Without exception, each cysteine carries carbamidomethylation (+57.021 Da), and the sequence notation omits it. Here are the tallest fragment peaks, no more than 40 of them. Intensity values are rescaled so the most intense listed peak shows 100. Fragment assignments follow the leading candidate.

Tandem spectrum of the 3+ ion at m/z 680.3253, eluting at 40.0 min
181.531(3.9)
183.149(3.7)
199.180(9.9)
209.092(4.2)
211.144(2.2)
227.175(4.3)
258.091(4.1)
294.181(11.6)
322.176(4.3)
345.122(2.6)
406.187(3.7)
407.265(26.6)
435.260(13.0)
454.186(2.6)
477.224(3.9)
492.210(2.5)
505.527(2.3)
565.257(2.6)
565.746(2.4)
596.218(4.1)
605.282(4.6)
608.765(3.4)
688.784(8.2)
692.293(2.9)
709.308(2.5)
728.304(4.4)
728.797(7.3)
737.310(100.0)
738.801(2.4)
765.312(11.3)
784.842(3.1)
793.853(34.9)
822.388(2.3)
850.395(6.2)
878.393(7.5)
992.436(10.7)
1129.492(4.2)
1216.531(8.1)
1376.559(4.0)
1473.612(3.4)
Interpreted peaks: 183.15 -> internal PI-CO, 199.18 -> internal II-CO, 209.09 -> b2-H2O, 211.14 -> internal PI, 227.18 -> internal II, 258.09 -> internal PC, 322.18 -> b3-H2O, 345.12 -> internal PCS, 406.19 -> y3, 435.26 -> b4-H2O, 477.22 -> y4, 565.26 -> y9^2, 605.28 -> y5, 608.77 -> y10^2, 688.78 -> y11^2, 709.31 -> internal PCSHNL, 728.30 -> y12-H2O^2, 728.80 -> y12-NH3^2, 737.31 -> y12^2, 765.31 -> y6, 784.84 -> y13-H2O^2, 793.85 -> y13^2, 850.40 -> y14^2, 878.39 -> y7, 992.44 -> y8, 1129.49 -> y9, 1216.53 -> y10, 1376.56 -> y11, 1473.61 -> y12
Best candidate: EPIILPCSHNLCQACAR - very high
Modified residues: only the fixed ones | Formula: C84H139N27O26S3 | Calculated monoisotopic mass: 2037.9547 Da | Share of listed intensity explained: 82% | Cleavages seen: 12 of 16 | Protein match: E3 ubiquitin-protein ligase TRIM9 (TRIM9, Q9C026) | Protein positions: 19-35

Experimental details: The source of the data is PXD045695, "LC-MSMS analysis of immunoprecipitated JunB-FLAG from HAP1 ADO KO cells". Sample: Homo sapiens. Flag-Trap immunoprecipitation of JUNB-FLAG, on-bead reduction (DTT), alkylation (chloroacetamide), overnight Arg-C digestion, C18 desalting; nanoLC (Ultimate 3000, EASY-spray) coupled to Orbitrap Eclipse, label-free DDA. Measured on Orbitrap Eclipse (HCD).